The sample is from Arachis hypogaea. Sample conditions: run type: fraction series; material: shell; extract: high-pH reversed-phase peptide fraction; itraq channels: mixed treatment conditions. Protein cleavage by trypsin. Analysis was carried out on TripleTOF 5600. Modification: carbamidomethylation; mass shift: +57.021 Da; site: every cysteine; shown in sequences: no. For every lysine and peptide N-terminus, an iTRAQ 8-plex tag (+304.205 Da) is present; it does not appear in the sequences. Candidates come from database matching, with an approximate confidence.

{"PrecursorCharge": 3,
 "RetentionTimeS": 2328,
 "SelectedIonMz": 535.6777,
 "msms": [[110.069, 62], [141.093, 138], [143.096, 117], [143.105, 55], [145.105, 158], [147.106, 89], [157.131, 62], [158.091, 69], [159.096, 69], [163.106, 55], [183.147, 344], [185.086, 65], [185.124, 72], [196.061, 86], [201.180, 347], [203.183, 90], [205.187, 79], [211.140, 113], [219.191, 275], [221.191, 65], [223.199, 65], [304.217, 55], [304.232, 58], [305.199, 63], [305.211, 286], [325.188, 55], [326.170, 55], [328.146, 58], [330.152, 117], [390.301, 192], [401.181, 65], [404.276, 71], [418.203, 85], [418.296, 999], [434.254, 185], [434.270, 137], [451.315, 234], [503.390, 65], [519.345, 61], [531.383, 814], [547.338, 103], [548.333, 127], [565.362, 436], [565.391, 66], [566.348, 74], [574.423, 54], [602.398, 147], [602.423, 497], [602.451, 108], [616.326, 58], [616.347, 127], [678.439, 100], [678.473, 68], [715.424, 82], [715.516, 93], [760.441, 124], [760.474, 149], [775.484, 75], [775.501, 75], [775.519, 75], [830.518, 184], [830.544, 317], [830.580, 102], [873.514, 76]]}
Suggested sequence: LIALDPLNK
How sure: near certain, 99%
Other contenders: nothing close
Molecular formula: C60[13C]14H129N17[15N]2O19 | Error: -0.6 ppm | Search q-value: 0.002 | Precursor neutral mass: 1604.011 Da | Residues whose order the peaks leave open: none
Fragment assignments: 305.211 -> cleaved tag, 325.188 -> int PLN, 326.170 -> int LDP, 390.301 -> a1, 418.296 -> b1, 451.315 -> y1, 503.390 -> a2, 531.383 -> b2, 548.333 -> y2-NH3, 565.362 -> y2, 574.423 -> a3, 602.423 -> b3, 678.439 -> y3, 715.516 -> b4, 775.501 -> y4, 830.518 -> b5, 873.514 -> y5-NH3